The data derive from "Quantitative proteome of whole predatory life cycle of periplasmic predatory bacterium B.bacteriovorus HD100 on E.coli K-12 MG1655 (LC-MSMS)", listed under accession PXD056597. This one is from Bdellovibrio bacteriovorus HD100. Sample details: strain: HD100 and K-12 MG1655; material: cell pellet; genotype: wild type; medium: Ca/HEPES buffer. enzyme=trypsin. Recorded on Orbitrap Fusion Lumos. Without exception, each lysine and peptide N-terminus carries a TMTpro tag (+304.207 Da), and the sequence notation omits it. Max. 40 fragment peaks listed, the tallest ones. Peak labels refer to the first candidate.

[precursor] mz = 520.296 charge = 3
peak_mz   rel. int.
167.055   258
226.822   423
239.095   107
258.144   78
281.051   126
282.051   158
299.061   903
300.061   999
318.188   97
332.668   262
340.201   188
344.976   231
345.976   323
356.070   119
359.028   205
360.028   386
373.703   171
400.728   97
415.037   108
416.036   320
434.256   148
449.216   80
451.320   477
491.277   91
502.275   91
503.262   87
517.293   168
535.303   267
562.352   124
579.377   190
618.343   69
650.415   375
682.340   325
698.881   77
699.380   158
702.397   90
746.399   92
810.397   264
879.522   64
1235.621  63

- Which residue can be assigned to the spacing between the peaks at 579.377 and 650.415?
  The match is alanine (A): gap 71.038, residue mass 71.037.

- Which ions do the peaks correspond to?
  y1 +K 451.320
y2 +Q 579.377
y3 +A 650.415
b1 +E 434.256
b2 +T 535.303
b3 +M[+15.9949] 682.340
b4 +Q 810.397
y2-NH3 562.352
b2-H2O 517.293
b3-CH4SO 618.343
b4-CH4SO 746.399

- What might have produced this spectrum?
  ETM[+15.9949]QVAQK
Certainty: 0.99

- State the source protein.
  DNA topoisomerase 1 (topA, Q6MP96), residues 313 to 320.

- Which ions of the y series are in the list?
  y1, y2 and y3.

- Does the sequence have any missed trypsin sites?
  There are none.